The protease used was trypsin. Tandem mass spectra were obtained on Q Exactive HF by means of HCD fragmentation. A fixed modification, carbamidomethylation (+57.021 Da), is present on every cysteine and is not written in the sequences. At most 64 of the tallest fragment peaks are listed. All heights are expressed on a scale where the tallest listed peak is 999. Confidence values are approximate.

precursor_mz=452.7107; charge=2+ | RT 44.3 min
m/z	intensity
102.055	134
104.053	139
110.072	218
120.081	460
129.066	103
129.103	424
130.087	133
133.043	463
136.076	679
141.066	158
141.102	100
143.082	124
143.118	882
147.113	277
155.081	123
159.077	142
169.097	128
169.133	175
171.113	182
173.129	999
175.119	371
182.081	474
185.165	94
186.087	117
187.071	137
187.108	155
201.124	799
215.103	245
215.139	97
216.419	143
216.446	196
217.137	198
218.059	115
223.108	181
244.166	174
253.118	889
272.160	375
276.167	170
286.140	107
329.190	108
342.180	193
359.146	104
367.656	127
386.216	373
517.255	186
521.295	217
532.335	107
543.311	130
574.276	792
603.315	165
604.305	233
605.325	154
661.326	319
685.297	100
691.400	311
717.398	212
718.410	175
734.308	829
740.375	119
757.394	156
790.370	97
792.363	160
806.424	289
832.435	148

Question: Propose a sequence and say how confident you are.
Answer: {"GLCGMGGPR": "99%"}

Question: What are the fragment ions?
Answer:
143.118	a2
734.308	y7
574.276	y6
133.043	imm. C(cam)
386.216	y4
175.119	y1
517.255	y5
171.113	b2
104.053	imm. M
367.656	y7²⁺
329.190	y3
359.146	y7-NH3²⁺

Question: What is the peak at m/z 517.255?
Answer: m/z 517.255 is labelled y5, which refers to the last 5 residues (MGGPR), charge 1+.

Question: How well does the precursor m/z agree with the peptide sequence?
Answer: The m/z calculates to 452.7100, so the error is +1.5 ppm.

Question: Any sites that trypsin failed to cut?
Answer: There are none.